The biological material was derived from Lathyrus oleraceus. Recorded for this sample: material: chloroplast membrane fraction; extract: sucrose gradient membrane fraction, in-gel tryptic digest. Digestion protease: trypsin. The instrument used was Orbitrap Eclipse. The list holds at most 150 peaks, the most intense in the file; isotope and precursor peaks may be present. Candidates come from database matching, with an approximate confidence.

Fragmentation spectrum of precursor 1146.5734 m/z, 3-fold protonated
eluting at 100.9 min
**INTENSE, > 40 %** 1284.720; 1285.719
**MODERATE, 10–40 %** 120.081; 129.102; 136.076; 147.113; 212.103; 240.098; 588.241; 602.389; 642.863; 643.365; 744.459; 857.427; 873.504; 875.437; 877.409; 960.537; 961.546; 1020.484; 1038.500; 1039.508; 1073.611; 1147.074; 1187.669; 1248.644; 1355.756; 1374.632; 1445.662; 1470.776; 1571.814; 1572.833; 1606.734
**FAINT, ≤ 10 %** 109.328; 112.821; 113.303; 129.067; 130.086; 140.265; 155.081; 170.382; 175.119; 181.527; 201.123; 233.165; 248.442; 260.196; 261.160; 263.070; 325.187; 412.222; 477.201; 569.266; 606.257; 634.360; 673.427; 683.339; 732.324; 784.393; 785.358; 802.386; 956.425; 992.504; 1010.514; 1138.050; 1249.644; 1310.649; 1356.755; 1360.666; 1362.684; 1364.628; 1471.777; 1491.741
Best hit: EQSNFIRYPLNEDM(+15.99)LTDAPNLSEAATQLIK
Estimated confidence: 99%
Modified residues: oxidation on M14 | Chemical formula: C149H237N39O52S | Precursor mass error: +4.7 ppm | Neutral mass: 3436.698 Da
Labelled peaks: 1284.720 [y(12)+]; 1285.719 [y(12)+ iso1]; 960.537 [y(9)+]; 1038.500 [b(8)+]; 875.437 [b(7)+]; 1470.776 [y(14)+]; 1355.756 [y(13)+]; 1571.814 [y(15)+]; 642.863 [y(12)++]; 588.241 [b(5)-H2O+]; 1248.644 [b(10)+]; 212.103 [int. PN]; 744.459 [y(7)+]; 1020.484 [b(8)-H2O+]; 961.546 [y(9)+ iso1]; 1073.611 [y(10)+]; 1039.508 [b(8)+ iso1]; 877.409 [b(14)++]; 873.504 [y(8)+]; 136.076 [imm. Y]; 1187.669 [y(11)+]; 1374.632 [b(24)-NH3++]; 857.427 [b(7)-H2O+]; 129.102 [y(1)-H2O+]; 240.098 [b(2)-H2O+]; 120.081 [imm. F]; 602.389 [y(5)+]; 1606.734 [b(13)+]; 643.365 [y(12)++ iso1]; 147.113 [y(1)+]; 325.187 [int. PLN]; 1491.741 [b(12)+]; 1356.755 [y(13)+ iso1]; 1249.644 [b(10)+ iso1]; 673.427 [y(6)+]; 1471.777 [y(14)+ iso1]; 1010.514 [a(8)+]; 1362.684 [b(11)+]; 261.160 [int. FI]; 263.070 [int. DM(+15.99)]; 634.360 [y(12)-NH3++]; 606.257 [b(5)+]; 233.165 [int. FI-CO]; 201.123 [int. LS]; 477.201 [int. DM(+15.99)LT]; 260.196 [y(2)+]; 412.222 [int. PNLS]; 130.086 [y(1)-NH3+]